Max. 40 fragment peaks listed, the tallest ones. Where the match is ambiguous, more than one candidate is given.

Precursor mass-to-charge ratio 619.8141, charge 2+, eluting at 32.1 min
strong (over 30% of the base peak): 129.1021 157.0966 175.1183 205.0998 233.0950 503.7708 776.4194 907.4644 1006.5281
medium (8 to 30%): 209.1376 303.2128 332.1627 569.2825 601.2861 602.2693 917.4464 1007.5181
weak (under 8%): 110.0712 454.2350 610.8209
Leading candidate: TMVMSEKEKR, 0.99
PTMs: none
Calculated monoisotopic mass: 1237.6159 Da
Explained intensity: 75%
Protein: ATP-dependent zinc metalloprotease FtsH (ftsH, Q88DV1)
Location: 405-414
Order taken from the database: S5-E8
Ions assigned:
ion	m/z
y1	175.1183
y2	303.2128
y6	776.4194
y7	907.4644
y7++	454.2350
y8	1006.5281
y8++	503.7708
y9++	569.2825
b2	233.0950
b3	332.1627
a2	205.0998

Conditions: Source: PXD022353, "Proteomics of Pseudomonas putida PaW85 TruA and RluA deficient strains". The sample was prepared from Pseudomonas putida KT2440. Peptides were generated by digestion with trypsin. The instrument used was LTQ Orbitrap XL.